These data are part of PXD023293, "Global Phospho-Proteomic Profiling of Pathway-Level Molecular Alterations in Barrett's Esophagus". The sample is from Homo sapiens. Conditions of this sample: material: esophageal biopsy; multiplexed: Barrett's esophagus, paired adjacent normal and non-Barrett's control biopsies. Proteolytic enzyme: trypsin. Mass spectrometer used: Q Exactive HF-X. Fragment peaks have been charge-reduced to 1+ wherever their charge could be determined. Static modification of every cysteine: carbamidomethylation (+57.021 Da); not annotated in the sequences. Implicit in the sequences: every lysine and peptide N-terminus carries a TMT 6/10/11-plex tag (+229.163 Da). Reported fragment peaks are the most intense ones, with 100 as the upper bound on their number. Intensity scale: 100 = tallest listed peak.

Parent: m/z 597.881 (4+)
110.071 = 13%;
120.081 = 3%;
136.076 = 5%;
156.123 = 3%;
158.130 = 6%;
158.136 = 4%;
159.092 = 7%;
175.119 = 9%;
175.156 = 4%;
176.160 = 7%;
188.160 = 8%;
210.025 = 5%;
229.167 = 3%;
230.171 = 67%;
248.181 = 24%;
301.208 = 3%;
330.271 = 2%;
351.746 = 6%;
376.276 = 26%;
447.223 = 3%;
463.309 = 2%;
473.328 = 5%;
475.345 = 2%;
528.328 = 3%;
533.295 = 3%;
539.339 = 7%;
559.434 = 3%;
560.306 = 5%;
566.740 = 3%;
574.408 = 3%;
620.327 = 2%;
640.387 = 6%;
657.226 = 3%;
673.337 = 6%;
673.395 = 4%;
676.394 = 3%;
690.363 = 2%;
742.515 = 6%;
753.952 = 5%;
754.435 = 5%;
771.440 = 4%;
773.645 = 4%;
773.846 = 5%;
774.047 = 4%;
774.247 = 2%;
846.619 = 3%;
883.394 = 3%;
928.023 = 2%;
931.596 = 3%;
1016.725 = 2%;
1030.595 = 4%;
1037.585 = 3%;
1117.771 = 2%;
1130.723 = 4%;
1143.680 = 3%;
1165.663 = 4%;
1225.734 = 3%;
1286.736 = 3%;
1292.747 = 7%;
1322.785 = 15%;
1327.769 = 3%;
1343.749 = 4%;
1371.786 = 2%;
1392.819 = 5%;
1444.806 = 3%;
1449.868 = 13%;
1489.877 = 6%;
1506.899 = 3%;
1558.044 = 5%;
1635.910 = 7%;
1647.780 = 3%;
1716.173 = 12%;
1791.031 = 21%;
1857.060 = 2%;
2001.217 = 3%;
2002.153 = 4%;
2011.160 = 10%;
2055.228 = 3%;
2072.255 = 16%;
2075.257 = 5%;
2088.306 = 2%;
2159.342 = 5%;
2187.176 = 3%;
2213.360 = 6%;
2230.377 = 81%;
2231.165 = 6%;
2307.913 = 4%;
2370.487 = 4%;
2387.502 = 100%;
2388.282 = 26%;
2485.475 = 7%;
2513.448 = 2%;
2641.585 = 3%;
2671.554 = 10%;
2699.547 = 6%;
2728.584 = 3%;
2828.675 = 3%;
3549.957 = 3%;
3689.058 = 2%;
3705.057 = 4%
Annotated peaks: y1 +K at 376.276; y3 +LK at 846.619; y5 +AV at 1016.725; y6 +T at 1117.771; y9 +KLQ at 1716.173; y12 +QED at 2088.306; b1 +A at 301.208; b4 +QED at 673.337; b5 +K at 1030.595; b6 +L at 1143.680; tag ion at 230.171
Match: AQEDKLQTAVLKK
Assignment confidence: 0.90
Formula: C96[13C]16H194N22[15N]4O29
Calculated monoisotopic mass: 2387.4923 Da
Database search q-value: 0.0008
Residues the ladder does not order: Q2-D4, A9-V10, L11-K12